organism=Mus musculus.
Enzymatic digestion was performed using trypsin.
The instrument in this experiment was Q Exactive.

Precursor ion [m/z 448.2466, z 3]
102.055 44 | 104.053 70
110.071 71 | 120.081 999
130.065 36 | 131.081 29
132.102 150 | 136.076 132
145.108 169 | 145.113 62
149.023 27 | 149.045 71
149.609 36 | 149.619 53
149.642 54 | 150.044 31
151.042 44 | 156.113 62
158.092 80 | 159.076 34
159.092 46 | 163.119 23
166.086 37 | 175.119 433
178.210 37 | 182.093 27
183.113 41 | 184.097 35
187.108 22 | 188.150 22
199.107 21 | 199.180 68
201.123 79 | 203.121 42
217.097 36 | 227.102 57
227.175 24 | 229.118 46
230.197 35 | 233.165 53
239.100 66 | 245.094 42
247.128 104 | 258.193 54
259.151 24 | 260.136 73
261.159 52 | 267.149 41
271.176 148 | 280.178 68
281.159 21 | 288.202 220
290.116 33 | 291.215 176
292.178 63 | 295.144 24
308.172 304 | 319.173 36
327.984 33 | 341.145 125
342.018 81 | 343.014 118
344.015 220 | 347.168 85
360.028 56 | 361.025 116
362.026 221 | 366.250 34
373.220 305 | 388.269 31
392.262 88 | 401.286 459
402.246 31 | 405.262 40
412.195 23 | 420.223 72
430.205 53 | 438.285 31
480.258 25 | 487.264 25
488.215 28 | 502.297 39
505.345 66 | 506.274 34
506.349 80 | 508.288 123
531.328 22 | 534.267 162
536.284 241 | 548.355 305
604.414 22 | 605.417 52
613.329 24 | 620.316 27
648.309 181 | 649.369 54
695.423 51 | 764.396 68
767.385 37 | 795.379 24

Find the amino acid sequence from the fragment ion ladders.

Precursor m/z = 448.2466, charge = 3+, neutral mass = 1341.718 Da.

y ions read from the C-terminal end; the starting point is water plus a proton (19.018):
y1 175.119: +156.101 = R
y2 288.202: +113.083 = L/I
y3 401.286: +113.084 = L/I
y4 548.355: +147.069 = F
y5 695.423: +147.068 = F
Spacing between the final y ion and MH+: 647.30 = a gap of unknown composition

Here is the b series, read from the N-terminus and starting from a proton (1.007):
b1 308.172: +307.165 = Y with the terminal +144.10
b3 534.267: +226.095 = perhaps E + P (order unknown)
b4 648.309: +114.042 = N
b5 795.379: +147.070 = F

These steps get as far as (+144.10)-Y(226.095 Da)NFFLLR, leaving the gaps open. I and L are not distinguished.

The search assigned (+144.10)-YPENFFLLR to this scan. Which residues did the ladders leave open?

The gap of 226.095 is PE, calculated 226.095.
The peptide's calculated mass is 1341.720 Da.

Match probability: 99%
Annotated peaks: 102.055 imm(E) | 120.081 imm(F) | 136.076 imm(Y) | 145.108 tag ion | 158.092 y1-NH3 | 175.119 y1 | 199.107 internal PE-CO | 199.180 internal LL-CO | 227.102 internal PE | 227.175 internal LL | 233.165 internal FL-CO | 261.159 internal FL | 267.149 internal FF-CO | 271.176 y2-NH3 | 280.178 a1 | 288.202 y2 | 295.144 internal FF | 308.172 b1 | 341.145 internal PEN | 401.286 y3 | 488.215 internal PENF | 506.274 a3 | 531.328 y4-NH3 | 534.267 b3 | 548.355 y4 | 620.316 a4 | 648.309 b4 | 695.423 y5 | 767.385 a5 | 795.379 b5